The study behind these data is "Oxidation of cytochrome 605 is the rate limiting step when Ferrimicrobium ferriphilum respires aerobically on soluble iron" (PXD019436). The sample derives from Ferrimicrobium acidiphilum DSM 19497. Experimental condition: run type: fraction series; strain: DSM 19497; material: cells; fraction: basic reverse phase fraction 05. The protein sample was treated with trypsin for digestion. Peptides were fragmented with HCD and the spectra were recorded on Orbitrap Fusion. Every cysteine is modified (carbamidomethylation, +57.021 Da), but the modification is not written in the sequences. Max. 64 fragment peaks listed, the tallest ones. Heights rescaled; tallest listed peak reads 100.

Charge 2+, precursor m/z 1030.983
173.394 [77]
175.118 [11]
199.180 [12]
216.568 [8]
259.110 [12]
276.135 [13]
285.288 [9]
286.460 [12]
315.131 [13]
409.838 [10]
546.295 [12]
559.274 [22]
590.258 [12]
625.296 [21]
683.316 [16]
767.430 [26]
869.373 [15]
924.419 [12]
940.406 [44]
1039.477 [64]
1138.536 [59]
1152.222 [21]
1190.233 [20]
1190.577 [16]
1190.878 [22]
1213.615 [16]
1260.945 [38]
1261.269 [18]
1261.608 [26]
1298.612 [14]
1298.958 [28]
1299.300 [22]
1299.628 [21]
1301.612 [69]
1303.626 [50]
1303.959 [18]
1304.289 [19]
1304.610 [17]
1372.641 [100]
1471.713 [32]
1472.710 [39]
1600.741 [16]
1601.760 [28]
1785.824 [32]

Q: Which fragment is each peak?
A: {"y1": 175.118, "b2-NH3": 259.110, "b2": 276.135, "int(GQE)": 315.131, "b5": 590.258, "y5": 625.296, "y7": 869.373, "y8": 940.406, "y9": 1039.477, "y10": 1138.536, "y11": 1301.612, "b12-H2O": 1303.626, "b12-NH3": 1304.610, "y12": 1372.641, "y13": 1471.713, "y13 isotope": 1472.710, "y14": 1600.741, "y16": 1785.824}

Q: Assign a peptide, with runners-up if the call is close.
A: FQGQEVAYVVAEDEYSAR
Reliability: 0.99
Other possibilities: none in contention

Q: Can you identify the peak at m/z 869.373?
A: The ion y7 accounts for m/z 869.373: the last 7 residues (EDEYSAR), charge 1+.

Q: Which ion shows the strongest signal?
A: At m/z 1372.641 the ion is y12, which denotes the last 12 residues (AYVVAEDEYSAR), charge 1+.